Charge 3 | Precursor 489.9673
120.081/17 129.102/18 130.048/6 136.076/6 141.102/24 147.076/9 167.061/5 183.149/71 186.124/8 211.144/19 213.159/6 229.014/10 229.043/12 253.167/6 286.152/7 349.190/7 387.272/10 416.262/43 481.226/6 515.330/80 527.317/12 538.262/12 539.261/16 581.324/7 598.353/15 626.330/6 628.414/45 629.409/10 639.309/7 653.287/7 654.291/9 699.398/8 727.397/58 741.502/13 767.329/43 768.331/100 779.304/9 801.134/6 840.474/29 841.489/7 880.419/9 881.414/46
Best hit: KVLE[Carbamidomethyl]AELLVLRQ - moderate, 65%; or [Carbamidomethyl]-KVLEAELLVLRQ - very weak, 10%; or K[Carbamidomethyl]VLEAELLVLRQ - very weak, 5%; or none of these - very weak, 20%
Precursor neutral mass: 1466.880 Da
Annotation, taking the likeliest candidate:
130.048 → y1-NH3
147.076 → y1
211.144 → b2-NH3
213.159 → internal VL
286.152 → y2-NH3
416.262 → y3
515.330 → y4
527.317 → b4
581.324 → b5-NH3
598.353 → b5
628.414 → y5
699.398 → a6
727.397 → b6
741.502 → y6
840.474 → b7

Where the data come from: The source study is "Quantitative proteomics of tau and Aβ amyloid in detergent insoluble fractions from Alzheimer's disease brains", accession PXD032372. Derived from Homo sapiens. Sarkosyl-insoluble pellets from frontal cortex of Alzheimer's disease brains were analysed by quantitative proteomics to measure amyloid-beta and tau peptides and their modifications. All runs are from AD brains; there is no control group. Sample details: material: frontal cortex; clinical group: Alzheimer's disease. The peptides come from proteins digested with Lys-N. Instrument: Orbitrap Eclipse, HCD.